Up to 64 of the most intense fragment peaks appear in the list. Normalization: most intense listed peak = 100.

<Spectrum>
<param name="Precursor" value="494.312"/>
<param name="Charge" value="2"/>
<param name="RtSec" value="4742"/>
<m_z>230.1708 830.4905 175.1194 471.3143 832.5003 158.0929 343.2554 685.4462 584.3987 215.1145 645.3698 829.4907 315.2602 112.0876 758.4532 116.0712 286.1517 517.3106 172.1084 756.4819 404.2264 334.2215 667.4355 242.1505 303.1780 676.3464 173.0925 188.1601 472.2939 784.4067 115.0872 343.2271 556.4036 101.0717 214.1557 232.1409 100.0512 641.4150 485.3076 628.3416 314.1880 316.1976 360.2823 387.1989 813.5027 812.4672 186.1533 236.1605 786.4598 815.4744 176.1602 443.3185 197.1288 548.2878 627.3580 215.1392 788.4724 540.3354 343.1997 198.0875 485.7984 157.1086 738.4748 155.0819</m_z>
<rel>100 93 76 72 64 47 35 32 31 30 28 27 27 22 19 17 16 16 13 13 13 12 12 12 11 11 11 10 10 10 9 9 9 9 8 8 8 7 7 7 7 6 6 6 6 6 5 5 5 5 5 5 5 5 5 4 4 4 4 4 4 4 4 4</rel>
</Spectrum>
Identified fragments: 101.07 -> Q immonium | 112.09 -> R-NH3 immonium | 155.08 -> internal-TA-H2O | 157.11 -> y1-H2O+ | 158.09 -> y1-NH3+ | 173.09 -> internal-TA | 175.12 -> y1+ | 197.13 -> internal-IT-H2O | 214.16 -> internal-QI-CO | 215.11 -> y2-NH3+ | 215.14 -> internal-IT | 230.17 -> cleaved tag | 232.14 -> y2+ | 242.15 -> internal-QI | 286.15 -> y3-NH3+ | 303.18 -> y3+ | 315.26 -> a1+ | 343.20 -> internal-QIT | 343.26 -> b1+ | 387.20 -> y4-NH3+ | 404.23 -> y4+ | 443.32 -> a2+ | 471.31 -> b2+ | 485.31 -> precursor-H2O++ | 485.80 -> precursor-NH3++ | 517.31 -> y5+ | 556.40 -> a3+ | 584.40 -> b3+ | 627.36 -> y6-H2O+ | 628.34 -> y6-NH3+ | 645.37 -> y6+ | 667.44 -> b4-H2O+ | 685.45 -> b4+ | 738.47 -> b5-H2O+ | 756.48 -> b5+ | 813.50 -> b6+
Proposed peptides: {"(+229.16)-LQITAGR": "secure, 99%"}
Molecular formula: C40[13C]4H79N12[15N]O12; Monoisotopic mass: 986.6076 Da; Bond coverage: 6 of 6; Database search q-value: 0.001; Stretches of unproven order: none

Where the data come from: The proteins underwent trypsin digestion. Instrument: Q Exactive HF.